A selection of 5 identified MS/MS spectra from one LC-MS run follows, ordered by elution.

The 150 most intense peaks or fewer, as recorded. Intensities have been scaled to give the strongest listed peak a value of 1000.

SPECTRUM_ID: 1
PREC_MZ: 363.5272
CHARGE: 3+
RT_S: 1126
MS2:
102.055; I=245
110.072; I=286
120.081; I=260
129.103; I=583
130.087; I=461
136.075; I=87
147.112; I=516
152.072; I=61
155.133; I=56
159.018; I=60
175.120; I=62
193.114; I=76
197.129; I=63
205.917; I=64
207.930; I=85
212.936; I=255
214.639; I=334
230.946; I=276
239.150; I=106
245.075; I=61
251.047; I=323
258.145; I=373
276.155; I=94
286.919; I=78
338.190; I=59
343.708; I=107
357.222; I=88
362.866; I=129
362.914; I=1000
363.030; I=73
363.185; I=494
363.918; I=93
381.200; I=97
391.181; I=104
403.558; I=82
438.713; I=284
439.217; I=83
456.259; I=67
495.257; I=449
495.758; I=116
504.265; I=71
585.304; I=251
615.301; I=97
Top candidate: VREAELDEK - very likely, 90%
Theoretical neutral mass: 1087.5510 Da | Taxon: Mus musculus
Fragment matches:
mz,ion
147.112,y1
276.155,y2
391.181,y3
504.265,y4
495.257,y8(2+)
193.114,b3(2+)
456.259,b4
585.304,b5
129.103,y1-H2O
130.087,y1-NH3
258.145,y2-H2O
615.301,y5-H2O
239.150,b2-NH3
120.081,b2-NH3(2+)
357.222,a3
245.075,DE internal
102.055,immonium E
495.758,y8(2+) iso1

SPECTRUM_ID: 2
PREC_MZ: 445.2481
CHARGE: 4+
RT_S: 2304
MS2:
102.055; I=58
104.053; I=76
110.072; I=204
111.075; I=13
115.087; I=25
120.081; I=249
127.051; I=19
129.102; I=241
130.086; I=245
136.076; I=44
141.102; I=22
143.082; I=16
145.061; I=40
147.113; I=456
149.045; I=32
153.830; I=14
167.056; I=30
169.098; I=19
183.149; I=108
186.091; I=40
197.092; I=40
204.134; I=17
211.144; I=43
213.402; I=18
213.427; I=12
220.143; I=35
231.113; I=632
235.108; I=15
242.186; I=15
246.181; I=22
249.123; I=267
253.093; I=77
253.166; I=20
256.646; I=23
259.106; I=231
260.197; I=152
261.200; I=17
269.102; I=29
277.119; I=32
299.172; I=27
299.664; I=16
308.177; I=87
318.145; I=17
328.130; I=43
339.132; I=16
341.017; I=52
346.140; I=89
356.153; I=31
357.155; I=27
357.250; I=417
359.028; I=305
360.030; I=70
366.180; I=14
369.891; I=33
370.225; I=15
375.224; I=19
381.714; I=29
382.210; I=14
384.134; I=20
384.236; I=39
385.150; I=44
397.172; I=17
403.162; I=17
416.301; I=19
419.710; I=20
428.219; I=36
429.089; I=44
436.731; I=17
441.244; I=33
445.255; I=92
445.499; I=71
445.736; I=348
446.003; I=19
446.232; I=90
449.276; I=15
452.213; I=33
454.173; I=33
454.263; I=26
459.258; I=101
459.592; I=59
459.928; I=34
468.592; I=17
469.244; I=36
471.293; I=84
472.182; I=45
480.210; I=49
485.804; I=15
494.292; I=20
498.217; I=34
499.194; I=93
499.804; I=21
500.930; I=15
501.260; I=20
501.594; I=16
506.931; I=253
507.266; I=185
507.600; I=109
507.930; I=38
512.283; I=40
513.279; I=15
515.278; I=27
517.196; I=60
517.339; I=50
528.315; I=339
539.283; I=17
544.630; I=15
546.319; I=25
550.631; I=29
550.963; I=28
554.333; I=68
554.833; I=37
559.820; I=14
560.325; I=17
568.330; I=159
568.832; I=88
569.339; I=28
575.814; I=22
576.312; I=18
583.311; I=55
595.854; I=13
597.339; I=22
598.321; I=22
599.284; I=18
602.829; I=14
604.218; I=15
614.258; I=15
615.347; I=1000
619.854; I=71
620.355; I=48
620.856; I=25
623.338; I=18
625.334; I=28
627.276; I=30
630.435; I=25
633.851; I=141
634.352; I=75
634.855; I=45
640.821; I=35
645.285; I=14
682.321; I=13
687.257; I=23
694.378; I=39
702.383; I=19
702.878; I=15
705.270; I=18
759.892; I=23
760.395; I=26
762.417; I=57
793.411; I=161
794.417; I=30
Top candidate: LRNMLIRTHMHDLK - near certain, 99%
Theoretical neutral mass: 1776.9603 Da
Fragment matches:
mz,ion
147.113,y1
260.197,y2
375.224,y3
512.283,y4
256.646,y4(2+)
575.814,y9(2+)
384.236,b3
515.278,b4
449.276,b7(2+)
499.804,b8(2+)
568.330,b9(2+)
633.851,b10(2+)
702.383,b11(2+)
468.592,b11(3+)
759.892,b12(2+)
506.931,b12(3+)
544.630,b13(3+)
129.102,y1-H2O
130.086,y1-NH3
242.186,y2-H2O
253.166,b2-NH3
559.820,b9-NH3(2+)
625.334,b10-NH3(2+)
366.180,HDL internal
384.134,MHD internal
104.053,immonium M
110.072,immonium H
111.075,immonium H iso1
261.200,y2 iso1
507.266,b12(3+) iso1
507.600,b12(3+) iso2
507.930,b12(3+) iso3
560.325,b9-NH3(2+) iso1
568.832,b9(2+) iso1
569.339,b9(2+) iso2
576.312,y9(2+) iso1
634.352,b10(2+) iso1
634.855,b10(2+) iso2
702.878,b11(2+) iso1
760.395,b12(2+) iso1
Another precursor seems to contribute: EFSGNPIK, charge 2, m/z 446.23; its peaks: b2 277.119, y3 357.250, y4 471.293, y5 528.315, y6 615.347, y7 762.417

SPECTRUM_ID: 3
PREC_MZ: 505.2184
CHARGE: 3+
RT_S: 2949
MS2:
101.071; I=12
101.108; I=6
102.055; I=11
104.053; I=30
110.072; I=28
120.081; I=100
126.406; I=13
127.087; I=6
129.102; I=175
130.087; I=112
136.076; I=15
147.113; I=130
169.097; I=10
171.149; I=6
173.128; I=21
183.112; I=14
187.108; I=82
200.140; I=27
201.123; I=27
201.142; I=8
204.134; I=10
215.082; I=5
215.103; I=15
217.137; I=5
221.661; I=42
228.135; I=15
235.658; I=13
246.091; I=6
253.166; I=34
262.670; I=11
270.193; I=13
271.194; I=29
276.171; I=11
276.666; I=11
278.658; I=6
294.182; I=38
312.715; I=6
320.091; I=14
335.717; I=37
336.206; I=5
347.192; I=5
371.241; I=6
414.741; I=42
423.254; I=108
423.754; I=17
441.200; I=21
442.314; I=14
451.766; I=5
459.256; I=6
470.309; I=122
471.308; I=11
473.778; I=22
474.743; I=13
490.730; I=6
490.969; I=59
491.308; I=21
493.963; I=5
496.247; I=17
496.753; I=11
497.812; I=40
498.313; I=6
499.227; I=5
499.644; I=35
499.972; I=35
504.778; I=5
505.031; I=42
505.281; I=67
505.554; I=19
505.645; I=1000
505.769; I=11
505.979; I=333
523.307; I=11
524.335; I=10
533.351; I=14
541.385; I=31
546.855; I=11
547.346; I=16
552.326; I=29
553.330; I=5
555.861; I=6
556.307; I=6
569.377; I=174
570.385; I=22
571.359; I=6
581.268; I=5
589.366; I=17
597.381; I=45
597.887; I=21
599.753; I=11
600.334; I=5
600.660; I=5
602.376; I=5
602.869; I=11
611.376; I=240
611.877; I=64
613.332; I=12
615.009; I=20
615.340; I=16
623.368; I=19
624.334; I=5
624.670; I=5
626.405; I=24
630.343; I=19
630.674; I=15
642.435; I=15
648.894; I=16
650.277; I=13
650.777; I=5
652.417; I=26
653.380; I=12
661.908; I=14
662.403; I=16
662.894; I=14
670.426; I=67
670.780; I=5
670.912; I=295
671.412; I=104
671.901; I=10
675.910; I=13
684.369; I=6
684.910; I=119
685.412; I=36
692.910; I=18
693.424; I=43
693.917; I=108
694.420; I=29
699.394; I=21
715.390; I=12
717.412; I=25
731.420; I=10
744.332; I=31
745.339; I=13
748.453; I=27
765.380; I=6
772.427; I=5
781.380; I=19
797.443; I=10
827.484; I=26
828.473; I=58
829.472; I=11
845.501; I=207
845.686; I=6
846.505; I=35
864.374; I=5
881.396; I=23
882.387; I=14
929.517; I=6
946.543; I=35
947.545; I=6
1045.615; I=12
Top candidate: DVTCDVHYENYR - very likely, 90%
Theoretical neutral mass: 1512.6303 Da
Fragment matches:
mz,ion
581.268,y4
744.332,y5
881.396,y6
441.200,y6(2+)
490.730,y7(2+)
599.753,y9(2+)
650.277,y10(2+)
215.103,b2
864.374,y6-NH3
187.108,a2
102.055,immonium E
110.072,immonium H
136.076,immonium Y
650.777,y10(2+) iso1
745.339,y5 iso1
Another precursor seems to contribute: LRTVVTPARVQFK, charge 3, m/z 505.64; its peaks: y1 147.113, b2 270.193, y2 294.182, b3 371.241, b4 470.309, b5 569.377, b6 670.426, y6 748.453, y7 845.501, y8 946.543, y9 1045.615

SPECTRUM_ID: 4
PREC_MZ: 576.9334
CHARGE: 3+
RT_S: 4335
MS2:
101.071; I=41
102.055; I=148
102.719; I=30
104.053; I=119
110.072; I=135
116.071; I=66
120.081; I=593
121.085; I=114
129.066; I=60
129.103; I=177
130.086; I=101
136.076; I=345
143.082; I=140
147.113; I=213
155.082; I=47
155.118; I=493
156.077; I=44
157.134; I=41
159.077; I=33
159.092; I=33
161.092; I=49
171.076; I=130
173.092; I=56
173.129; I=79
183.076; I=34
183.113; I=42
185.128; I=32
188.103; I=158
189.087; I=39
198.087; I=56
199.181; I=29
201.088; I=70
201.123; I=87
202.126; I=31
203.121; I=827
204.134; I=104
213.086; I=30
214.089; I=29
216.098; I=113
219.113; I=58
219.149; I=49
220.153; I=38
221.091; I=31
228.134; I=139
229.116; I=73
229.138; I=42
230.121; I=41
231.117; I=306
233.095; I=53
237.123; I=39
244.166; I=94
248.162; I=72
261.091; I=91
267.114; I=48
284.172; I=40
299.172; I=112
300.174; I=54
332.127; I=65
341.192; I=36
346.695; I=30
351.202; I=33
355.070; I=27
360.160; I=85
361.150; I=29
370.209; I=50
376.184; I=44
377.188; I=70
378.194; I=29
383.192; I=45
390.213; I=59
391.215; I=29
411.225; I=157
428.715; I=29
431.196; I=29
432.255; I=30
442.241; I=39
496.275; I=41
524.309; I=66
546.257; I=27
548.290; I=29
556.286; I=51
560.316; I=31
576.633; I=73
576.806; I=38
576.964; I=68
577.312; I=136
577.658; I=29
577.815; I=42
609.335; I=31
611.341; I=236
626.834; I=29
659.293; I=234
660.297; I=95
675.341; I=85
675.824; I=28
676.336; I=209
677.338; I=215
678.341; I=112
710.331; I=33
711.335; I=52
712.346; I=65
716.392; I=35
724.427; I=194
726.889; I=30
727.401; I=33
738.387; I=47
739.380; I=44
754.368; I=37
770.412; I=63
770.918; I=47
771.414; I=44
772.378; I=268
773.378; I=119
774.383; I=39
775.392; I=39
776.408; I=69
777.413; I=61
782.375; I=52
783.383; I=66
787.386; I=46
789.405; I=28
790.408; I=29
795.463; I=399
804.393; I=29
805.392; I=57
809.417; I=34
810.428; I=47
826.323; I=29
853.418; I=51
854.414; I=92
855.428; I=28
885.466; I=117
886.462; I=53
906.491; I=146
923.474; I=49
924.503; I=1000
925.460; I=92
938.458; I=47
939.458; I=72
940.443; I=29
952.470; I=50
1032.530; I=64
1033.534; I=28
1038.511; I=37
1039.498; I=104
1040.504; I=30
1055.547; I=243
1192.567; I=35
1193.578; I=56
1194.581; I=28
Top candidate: NTYGTGCFLLCNTGHK - near certain, 99%
Theoretical neutral mass: 1727.7760 Da | Taxon: Mus musculus
Fragment matches:
mz,ion
147.113,y1
284.172,y2
341.192,y3
442.241,y4
556.286,y5
659.293,y6
772.378,y7
885.466,y8
1032.530,y9
1192.567,y11
675.824,y13(2+)
216.098,b2
129.103,y1-H2O
130.086,y1-NH3
754.368,y7-H2O
198.087,b2-H2O
361.150,b3-H2O
826.323,b8-H2O
188.103,a2
110.072,immonium H
120.081,immonium F
136.076,immonium Y
121.085,immonium F iso1
660.297,y6 iso1
773.378,y7 iso1
774.383,y7 iso2
775.392,y7 iso3
886.462,y8 iso1
1033.534,y9 iso1
Another precursor seems to contribute: VMEALSLYTK, charge 2, m/z 577.81; its peaks: b2 231.117, y2 248.162, b3 360.160, y3 411.225, b4 431.196, y4 524.309, y5 611.341, y6 724.427, y7 795.463, y8 924.503, y9 1055.547

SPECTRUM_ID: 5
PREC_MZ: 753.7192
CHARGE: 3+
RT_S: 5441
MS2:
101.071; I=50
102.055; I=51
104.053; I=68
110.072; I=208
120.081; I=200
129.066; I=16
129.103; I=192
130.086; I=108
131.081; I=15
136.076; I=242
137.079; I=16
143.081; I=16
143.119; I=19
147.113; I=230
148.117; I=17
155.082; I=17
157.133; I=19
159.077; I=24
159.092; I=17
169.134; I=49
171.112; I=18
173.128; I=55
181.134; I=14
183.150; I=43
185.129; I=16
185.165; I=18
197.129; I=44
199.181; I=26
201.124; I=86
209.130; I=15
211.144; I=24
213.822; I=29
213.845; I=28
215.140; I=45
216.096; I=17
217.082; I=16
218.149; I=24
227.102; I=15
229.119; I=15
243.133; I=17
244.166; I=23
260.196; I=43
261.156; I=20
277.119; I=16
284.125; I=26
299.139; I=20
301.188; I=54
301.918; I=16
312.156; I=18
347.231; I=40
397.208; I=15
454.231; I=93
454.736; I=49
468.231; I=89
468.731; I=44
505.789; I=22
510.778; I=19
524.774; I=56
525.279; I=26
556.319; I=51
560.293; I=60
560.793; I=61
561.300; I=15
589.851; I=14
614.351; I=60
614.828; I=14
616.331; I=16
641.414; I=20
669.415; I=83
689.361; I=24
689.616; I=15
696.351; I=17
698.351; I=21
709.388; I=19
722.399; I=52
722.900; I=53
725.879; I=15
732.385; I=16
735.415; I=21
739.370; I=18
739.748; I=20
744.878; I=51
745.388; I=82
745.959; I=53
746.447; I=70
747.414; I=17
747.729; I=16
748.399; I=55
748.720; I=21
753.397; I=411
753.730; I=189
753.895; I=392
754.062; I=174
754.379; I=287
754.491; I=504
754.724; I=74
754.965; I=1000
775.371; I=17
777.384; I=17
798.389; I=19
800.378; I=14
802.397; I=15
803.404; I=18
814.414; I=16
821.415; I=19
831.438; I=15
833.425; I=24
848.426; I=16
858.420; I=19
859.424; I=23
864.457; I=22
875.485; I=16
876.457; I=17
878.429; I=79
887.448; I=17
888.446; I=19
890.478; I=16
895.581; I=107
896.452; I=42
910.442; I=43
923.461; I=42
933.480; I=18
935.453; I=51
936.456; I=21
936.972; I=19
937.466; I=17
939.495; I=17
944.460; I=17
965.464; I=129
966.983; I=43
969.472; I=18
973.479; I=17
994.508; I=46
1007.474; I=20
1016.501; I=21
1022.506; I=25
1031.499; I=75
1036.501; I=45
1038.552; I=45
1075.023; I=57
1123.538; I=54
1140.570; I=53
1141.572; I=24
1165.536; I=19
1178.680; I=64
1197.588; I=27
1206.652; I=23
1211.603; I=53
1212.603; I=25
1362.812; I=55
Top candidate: FEARFFHLAFEEEFGRVK - near certain, 99%
Theoretical neutral mass: 2258.1273 Da | Taxon: Mus musculus
Fragment matches:
mz,ion
147.113,y1
735.415,y6
864.457,y7
1140.570,y9
1211.603,y10
277.119,b2
798.389,b6
935.453,b7
468.231,b7(2+)
524.774,b8(2+)
560.293,b9(2+)
698.351,b11(2+)
1007.474,b16(2+)
129.103,y1-H2O
130.086,y1-NH3
1123.538,y9-NH3
1031.499,b8-NH3
102.055,immonium E
110.072,immonium H
120.081,immonium F
148.117,y1 iso1
468.731,b7(2+) iso1
525.279,b8(2+) iso1
560.793,b9(2+) iso1
561.300,b9(2+) iso2
936.456,b7 iso1
937.466,b7 iso2
1141.572,y9 iso1
1212.603,y10 iso1

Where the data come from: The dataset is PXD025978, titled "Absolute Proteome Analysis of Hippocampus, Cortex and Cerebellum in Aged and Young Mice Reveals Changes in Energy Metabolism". Source organism: Mus musculus. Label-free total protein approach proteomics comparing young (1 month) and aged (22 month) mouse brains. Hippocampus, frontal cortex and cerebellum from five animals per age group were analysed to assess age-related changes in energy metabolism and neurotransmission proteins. Sample conditions: strain: C57BL/10J; extract: SDS lysate, MED FASP LysC and trypsin digest. The enzyme used for digestion was trypsin. Run on Q Exactive HF, fragmented with HCD.